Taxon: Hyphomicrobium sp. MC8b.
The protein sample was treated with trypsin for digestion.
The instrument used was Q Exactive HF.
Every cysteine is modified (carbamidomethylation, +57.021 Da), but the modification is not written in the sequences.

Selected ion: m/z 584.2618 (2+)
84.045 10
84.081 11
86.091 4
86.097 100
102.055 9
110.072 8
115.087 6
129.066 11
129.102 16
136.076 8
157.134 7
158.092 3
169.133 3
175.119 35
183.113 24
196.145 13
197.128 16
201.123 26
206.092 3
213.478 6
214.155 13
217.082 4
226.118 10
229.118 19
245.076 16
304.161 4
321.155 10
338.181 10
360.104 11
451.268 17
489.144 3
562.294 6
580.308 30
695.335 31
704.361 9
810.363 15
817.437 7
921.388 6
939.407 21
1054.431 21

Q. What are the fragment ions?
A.
y1 +R 175.12
y2 +Y 338.18
y3 +I 451.27
y4 +E 580.31
y5 +D 695.34
y6 +D 810.36
y7 +E 939.41
y8 +D 1054.43
b2 +ID 229.12
y1-NH3 158.09
y2-NH3 321.16
y4-H2O 562.29
y7-H2O 921.39
a2 201.12
int. DE-CO 217.08
int. DE 245.08
int. DED 360.10
int. EDDE 489.14
imm E-H2O 84.05
imm L/I 86.10
imm E 102.06
imm Y 136.08

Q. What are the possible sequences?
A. IDEDDEIYR
Confidence: 99%

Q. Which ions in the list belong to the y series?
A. y1, y2, y3, y4, y5, y6, y7 and y8.

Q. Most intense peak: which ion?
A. m/z 86.097 = imm L/I; the immonium ion of leucine or isoleucine.

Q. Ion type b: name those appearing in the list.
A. b2.

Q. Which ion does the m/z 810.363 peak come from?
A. Ion y6 is the peak at m/z 810.363: the last 6 residues (DDEIYR), charge 1+.